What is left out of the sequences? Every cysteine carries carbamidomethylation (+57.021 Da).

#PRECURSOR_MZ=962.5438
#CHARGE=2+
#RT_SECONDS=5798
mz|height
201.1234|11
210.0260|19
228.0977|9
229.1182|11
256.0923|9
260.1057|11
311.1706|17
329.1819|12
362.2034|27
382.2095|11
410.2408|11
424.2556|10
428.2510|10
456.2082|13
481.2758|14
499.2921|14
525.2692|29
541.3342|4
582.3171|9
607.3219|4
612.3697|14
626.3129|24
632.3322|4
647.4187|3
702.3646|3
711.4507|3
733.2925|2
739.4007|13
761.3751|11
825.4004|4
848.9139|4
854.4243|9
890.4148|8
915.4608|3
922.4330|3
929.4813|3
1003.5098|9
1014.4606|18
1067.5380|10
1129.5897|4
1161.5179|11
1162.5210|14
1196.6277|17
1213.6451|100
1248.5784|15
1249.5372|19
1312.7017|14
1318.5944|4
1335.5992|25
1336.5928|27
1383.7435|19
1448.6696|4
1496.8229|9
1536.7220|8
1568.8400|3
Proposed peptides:
- GIVSALAVPLLEEENNKK [90%]
Formula: C85H146N22O28
Precursor error: +2.8 ppm
Cleavages seen: 8 of 17
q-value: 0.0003
Precursor neutral mass: 1923.073 Da
Annotation: 410.2408 b5-H2O | 428.2510 b5 | 541.3342 b6 | 607.3219 y10^2 | 612.3697 b7 | 632.3322 y5 | 711.4507 b8 | 761.3751 y6 | 890.4148 y7 | 1003.5098 y8 | 1196.6277 y10-NH3 | 1213.6451 y10 | 1312.7017 y11 | 1383.7435 y12 | 1496.8229 y13

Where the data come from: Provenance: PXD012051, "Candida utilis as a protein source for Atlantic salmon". Organism: Salmo salar. The sample: material: blood plasma. Proteins were cut into peptides with trypsin. Acquired on Q Exactive.